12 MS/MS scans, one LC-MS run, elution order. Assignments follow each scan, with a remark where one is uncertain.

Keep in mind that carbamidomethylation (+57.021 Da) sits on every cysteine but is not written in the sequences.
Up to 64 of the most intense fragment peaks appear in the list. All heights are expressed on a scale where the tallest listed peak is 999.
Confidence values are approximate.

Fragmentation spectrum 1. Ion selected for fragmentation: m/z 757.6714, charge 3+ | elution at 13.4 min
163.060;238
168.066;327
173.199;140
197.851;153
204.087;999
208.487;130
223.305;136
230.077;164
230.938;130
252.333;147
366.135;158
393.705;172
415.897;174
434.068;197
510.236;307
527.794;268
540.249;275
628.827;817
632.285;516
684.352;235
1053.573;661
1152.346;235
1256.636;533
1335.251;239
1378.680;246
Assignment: no reliable match

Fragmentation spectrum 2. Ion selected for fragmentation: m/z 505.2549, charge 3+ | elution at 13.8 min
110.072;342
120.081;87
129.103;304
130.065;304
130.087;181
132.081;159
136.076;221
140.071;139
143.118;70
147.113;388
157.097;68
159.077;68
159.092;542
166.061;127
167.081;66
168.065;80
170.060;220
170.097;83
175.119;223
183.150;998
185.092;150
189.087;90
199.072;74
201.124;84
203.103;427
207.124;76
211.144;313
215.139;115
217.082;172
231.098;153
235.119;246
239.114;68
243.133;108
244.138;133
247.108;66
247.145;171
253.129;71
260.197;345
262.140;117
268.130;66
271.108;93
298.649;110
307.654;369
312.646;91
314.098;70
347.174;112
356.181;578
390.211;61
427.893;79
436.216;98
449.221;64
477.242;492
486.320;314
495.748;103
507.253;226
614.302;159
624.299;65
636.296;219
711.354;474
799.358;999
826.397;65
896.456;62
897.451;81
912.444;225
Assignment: TEPSTVAIHQAN[Deamidated]DK selected as M+2 [0.35]; TEPSTVAIHQ[Deamidated]ANDK selected as M+2 [0.10]; LEFDLVSM[Oxidation]TSDLK [0.05]
Labelled peaks (first sequence): 110.07 = imm H; 129.10 = y1-H2O; 130.09 = y1-NH3; 147.11 = y1; 189.09 = y3 2+; 203.10 = a2; 231.10 = b2; 262.14 = y2; 449.22 = y8 2+; 826.40 = y7; 897.45 = y8

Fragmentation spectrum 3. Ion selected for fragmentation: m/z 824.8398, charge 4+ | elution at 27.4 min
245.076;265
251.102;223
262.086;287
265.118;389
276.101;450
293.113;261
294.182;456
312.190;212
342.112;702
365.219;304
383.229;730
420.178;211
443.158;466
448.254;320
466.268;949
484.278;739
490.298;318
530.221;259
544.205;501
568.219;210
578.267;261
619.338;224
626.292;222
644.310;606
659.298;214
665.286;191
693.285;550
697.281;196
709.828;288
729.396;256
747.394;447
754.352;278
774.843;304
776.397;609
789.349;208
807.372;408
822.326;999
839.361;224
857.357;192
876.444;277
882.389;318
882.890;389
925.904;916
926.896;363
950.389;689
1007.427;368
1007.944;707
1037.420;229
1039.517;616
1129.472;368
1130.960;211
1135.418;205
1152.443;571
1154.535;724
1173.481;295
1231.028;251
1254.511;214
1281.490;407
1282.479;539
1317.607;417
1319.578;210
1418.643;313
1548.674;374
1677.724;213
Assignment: YERDEEQSDEYSSEETYDYEQENTKK selected as M+2 [0.99]
Modifications: none
Labelled peaks: 245.08 = int(DE); 251.10 = int(YS); 265.12 = a2; 293.11 = b2; 490.30 = y4; 530.22 = int(ERDE); 568.22 = b9-NH3 2+; 619.34 = y5; 659.30 = y10 2+; 665.29 = a5; 693.29 = b5; 709.83 = y11 2+; 729.40 = y6-H2O; 747.39 = y6; 822.33 = b6; 876.44 = y7; 882.39 = y14 2+; 882.89 = y14 2+ isotope; 925.90 = y15 2+; 950.39 = b7; 1007.43 = y16 2+; 1037.42 = b8; 1039.52 = y8; 1129.47 = y18 2+; 1135.42 = b9-NH3; 1152.44 = b9; 1154.54 = y9; 1281.49 = b10; 1317.61 = y10; 1418.64 = y11

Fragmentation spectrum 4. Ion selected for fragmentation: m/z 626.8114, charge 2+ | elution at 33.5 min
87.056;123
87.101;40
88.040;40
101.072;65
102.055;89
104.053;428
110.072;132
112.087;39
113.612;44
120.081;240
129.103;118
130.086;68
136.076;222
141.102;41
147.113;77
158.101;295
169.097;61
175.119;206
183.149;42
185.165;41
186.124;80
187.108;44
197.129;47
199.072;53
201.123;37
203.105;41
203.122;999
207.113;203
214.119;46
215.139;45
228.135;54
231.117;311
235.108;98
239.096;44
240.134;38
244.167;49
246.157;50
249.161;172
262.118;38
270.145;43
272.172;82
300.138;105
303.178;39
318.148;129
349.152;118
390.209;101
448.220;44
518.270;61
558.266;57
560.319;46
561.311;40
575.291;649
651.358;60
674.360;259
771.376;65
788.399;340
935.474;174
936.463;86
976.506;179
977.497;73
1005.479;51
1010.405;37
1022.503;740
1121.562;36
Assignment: MVSFNVGQSGAR [0.99]
Modifications: none
Cleavage: one end was not made by the enzyme
Labelled peaks: 87.06 = imm N; 101.07 = imm Q; 104.05 = imm M; 112.09 = imm R-NH3; 120.08 = imm F; 169.10 = int(VS-H2O); 175.12 = y1; 186.12 = int(NV-CO); 187.11 = int(VS); 203.12 = a2; 207.11 = int(SF-CO); 214.12 = int(NV); 231.12 = b2; 235.11 = int(SF); 246.16 = y2; 262.12 = int(FN); 300.14 = b3-H2O; 303.18 = y3; 318.15 = b3; 349.15 = int(SFN); 390.21 = y4; 448.22 = int(VSFN); 518.27 = y5; 558.27 = y6-NH3; 575.29 = y6; 674.36 = y7; 771.38 = y8-NH3; 788.40 = y8; 935.47 = y9; 1005.48 = y10-NH3; 1022.50 = y10; 1121.56 = y11

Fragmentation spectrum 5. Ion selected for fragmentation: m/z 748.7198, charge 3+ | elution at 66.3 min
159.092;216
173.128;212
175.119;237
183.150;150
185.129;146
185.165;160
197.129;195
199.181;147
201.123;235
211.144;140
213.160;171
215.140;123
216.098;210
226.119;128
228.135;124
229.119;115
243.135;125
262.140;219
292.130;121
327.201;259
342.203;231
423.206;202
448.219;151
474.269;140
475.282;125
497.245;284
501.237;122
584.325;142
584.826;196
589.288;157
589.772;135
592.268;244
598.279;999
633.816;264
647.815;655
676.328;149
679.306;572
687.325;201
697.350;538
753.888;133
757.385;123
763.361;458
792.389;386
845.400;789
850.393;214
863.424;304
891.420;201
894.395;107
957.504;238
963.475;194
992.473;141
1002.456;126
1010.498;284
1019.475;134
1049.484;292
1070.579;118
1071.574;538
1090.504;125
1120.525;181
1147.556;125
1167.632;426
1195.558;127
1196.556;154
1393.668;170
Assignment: ILDLQ[Deamidated]SQLELAQQSSDLADR [0.65]; ILDLQSQ[Deamidated]LELAQQSSDLADR [0.15]; ILDLQSQLELAQQSSDLADR selected as M+1 [0.05]
A deamidated peptide is hard to tell from a heavier isotope of the unmodified one.
Labelled peaks (first sequence): 175.12 = y1; 199.18 = a2; 342.20 = b3; 474.27 = y4; 501.24 = y9-H2O 2+; 584.33 = b5; 676.33 = y6; 763.36 = y7; 891.42 = y8; 1002.46 = y9-NH3; 1019.48 = y9; 1090.50 = y10

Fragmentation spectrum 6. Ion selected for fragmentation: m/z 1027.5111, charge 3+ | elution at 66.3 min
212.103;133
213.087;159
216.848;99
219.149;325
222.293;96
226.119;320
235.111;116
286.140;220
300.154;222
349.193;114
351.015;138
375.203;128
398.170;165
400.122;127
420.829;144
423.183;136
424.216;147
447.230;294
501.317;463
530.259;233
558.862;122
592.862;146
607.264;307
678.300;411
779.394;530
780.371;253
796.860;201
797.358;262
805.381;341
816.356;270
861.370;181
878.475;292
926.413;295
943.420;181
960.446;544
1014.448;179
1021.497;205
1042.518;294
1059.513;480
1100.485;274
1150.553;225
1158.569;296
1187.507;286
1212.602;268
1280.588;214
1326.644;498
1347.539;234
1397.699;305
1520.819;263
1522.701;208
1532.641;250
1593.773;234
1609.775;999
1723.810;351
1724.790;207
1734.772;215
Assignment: FVAQNGEDVVVVVNPDANGNYVYDNVLR selected as M+1 [0.85]; FVAQNGEDVVVVVN[Deamidated]PDANGNYVYDNVLR [0.05]
A deamidated peptide is hard to tell from a heavier isotope of the unmodified one.
Modifications: none
Labelled peaks (first sequence): 212.10 = int(NP); 213.09 = int(PD); 219.15 = a2; 398.17 = int(NPDA); 501.32 = y4; 779.39 = y6; 796.86 = y14-NH3 2+; 797.36 = y14-NH3 2+ isotope; 805.38 = y14 2+; 861.37 = b8; 878.48 = y7; 943.42 = b9-NH3; 960.45 = b9; 1021.50 = p-NH3 3+; 1059.51 = b10; 1158.57 = b11; 1212.60 = y10; 1326.64 = y11; 1397.70 = y12; 1609.78 = y14; 1723.81 = y15

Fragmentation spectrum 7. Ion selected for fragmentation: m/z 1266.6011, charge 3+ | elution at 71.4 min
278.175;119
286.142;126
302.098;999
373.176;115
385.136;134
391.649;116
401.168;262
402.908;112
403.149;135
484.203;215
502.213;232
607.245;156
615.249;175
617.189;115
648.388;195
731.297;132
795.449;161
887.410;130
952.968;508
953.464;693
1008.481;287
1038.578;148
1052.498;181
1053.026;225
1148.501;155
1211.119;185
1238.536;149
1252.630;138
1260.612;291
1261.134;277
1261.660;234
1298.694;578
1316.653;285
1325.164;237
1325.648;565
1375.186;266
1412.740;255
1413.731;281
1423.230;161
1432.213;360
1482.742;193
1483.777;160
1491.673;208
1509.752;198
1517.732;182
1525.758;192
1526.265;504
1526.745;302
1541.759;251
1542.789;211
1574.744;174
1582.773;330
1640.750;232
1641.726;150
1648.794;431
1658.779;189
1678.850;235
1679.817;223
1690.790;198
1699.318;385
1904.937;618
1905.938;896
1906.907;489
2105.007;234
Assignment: DGEVTMNSTNVETTTIAQPEHEN[Deamidated]PYGSVFGGFLVR [0.80]; DGEVTMNSTNVETTTIAQ[Deamidated]PEHENPYGSVFGGFLVR [0.10]
The site of the modification is ambiguous.
Labelled peaks (first sequence): 286.14 = int(GEV); 302.10 = b3; 373.18 = a4; 401.17 = b4; 484.20 = b5-H2O; 502.21 = b5; 615.25 = b6-H2O; 648.39 = y6; 795.45 = y7; 953.46 = y17 2+; 1008.48 = y18-H2O 2+; 1038.58 = y10; 1053.03 = y19 2+; 1148.50 = b11; 1252.63 = y23-NH3 2+; 1260.61 = p-H2O 3+; 1261.13 = y23 2+; 1298.69 = y12; 1316.65 = y24-H2O 2+; 1325.65 = y24 2+; 1375.19 = y25 2+; 1413.73 = y13; 1423.23 = y26-H2O 2+; 1432.21 = y26 2+; 1482.74 = y27 2+; 1517.73 = y28-NH3 2+; 1525.76 = y14-NH3; 1526.27 = y28 2+; 1542.79 = y14; 1574.74 = y29-NH3 2+; 1648.79 = y30 2+; 1679.82 = y15; 1690.79 = y31-NH3 2+; 1699.32 = y31 2+; 1905.94 = y17; 2105.01 = y19

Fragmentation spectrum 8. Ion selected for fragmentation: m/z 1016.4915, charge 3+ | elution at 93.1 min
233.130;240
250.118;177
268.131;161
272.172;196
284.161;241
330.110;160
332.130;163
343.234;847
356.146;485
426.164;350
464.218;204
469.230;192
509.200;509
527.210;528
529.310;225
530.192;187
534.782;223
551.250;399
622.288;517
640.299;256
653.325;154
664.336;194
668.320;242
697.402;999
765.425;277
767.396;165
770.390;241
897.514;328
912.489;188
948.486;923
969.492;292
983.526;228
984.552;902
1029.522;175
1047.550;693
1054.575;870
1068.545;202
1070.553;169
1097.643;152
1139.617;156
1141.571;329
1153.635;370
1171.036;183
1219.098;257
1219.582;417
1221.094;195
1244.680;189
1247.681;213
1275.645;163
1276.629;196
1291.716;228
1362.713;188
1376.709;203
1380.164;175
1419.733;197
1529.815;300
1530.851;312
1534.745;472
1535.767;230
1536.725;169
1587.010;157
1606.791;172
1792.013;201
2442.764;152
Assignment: ESMEAMAMVNYPYPTSFLSSLPAWPVK selected as M+1 [0.90]
Modifications: none
Labelled peaks: 330.11 = b3-H2O; 332.13 = int(MEA); 343.23 = y3; 529.31 = y4; 530.19 = b5-H2O; 697.40 = y6; 765.43 = y14 2+; 897.51 = y8; 984.55 = y9; 1097.64 = y10; 1244.68 = y11; 1276.63 = y23-H2O 2+; 1529.82 = y14

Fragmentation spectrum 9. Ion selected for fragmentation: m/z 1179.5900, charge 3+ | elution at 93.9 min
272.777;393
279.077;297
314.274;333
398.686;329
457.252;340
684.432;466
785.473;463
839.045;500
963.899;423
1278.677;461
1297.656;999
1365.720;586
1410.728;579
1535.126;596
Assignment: KPDGSGDAVFYGSFLAGLTSGAASSFCVTPLDVIK selected as M+2 [0.60]
Labelled peaks: 684.43 = y6; 785.47 = y7; 1278.68 = y11; 1365.72 = y12

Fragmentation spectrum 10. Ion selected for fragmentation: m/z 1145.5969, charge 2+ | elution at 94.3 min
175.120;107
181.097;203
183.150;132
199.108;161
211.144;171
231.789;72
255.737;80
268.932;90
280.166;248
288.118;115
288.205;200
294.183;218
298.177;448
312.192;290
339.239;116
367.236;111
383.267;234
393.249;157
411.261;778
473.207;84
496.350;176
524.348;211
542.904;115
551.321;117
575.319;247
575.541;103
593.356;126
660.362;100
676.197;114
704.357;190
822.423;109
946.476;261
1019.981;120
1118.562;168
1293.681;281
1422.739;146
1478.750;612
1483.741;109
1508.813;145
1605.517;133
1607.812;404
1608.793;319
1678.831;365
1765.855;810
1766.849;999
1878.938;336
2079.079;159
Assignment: IPTVISAEGQFSLELEGTELR selected as M+1 [0.90]
Modifications: none
Labelled peaks: 175.12 = y1; 181.10 = int(PT-H2O); 183.15 = a2; 199.11 = int(PT); 211.14 = b2; 280.17 = int(PTV-H2O); 288.12 = int(SAE); 288.21 = y2; 294.18 = b3-H2O; 298.18 = int(PTV); 312.19 = b3; 383.27 = a4; 393.25 = b4-H2O; 411.26 = b4; 496.35 = a5; 524.35 = b5; 575.32 = y5; 593.36 = b6-H2O; 704.36 = y6; 946.48 = y8; 1293.68 = y11; 1478.75 = y13; 1607.81 = y14; 1678.83 = y15; 1765.86 = y16; 1766.85 = y16 isotope; 1878.94 = y17; 2079.08 = y19

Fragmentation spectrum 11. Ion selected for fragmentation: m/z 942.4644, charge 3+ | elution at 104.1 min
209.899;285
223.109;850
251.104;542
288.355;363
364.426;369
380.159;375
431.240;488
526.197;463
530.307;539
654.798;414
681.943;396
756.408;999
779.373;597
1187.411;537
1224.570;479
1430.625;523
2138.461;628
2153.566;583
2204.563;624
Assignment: SYEGLFYFLGSIVNFSQDPEVHFK selected as M+2 [0.55]
Labelled peaks: 223.11 = a2; 251.10 = b2; 431.24 = y3; 530.31 = y4; 756.41 = y6

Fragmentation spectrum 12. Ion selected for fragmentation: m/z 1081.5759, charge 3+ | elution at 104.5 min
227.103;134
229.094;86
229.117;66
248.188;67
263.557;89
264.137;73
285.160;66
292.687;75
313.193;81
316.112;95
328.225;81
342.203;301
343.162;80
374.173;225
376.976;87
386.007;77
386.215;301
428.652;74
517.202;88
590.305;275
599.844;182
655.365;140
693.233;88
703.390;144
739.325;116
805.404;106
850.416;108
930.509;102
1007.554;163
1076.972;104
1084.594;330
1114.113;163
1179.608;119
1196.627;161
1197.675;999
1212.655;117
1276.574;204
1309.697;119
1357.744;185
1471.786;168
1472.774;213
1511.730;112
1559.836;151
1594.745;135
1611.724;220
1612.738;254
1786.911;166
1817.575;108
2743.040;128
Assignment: IVEVPSGSVVDNLIDIDFMPGLNLIGFPNR selected as M+2 [0.90]
Modifications: none
Labelled peaks: 342.20 = b3; 343.16 = int(DNL); 386.22 = y3; 590.31 = y5; 703.39 = y6; 930.51 = y8; 1196.63 = b12; 1197.68 = y11; 1309.70 = b13

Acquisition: The sample was digested using trypsin. Fragment ions were generated by HCD.